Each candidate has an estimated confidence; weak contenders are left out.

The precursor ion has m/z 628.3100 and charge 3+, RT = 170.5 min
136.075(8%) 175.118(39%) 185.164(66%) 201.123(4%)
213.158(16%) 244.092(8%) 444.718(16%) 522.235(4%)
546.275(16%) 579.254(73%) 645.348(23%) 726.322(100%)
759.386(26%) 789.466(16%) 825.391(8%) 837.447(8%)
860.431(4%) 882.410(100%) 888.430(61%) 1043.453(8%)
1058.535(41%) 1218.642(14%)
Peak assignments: 882.410 y8, 726.322 y6, 579.254 y5, 888.430 b8, 1058.535 b10, 175.118 y1, 759.386 b7, 645.348 b6, 444.718 b8++, 546.275 b5, 825.391 y7, 244.092 int(NE), 522.235 y4, 860.431 a8
Rank 1: NRFGAVNELGVFGMTDR
How sure: very high, 99%
Mods: none; Molecular formula: C81H127N25O25S; Calculated mass: 1881.9156 Da; Precursor mass error: -3.9 ppm; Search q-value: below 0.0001; Taxon: Pseudomonas putida; Precursor neutral mass: 1881.908 Da

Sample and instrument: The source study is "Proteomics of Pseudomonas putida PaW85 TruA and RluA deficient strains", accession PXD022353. The specimen is from Pseudomonas putida KT2440. Sample conditions: strain: PaW85 (KT2440 isogenic); material: whole cells; genotype: wild type; medium: M9 glucose + casamino acids; time: mid-log phase. The proteins had been digested by trypsin. The mass spectrometer was LTQ Orbitrap XL.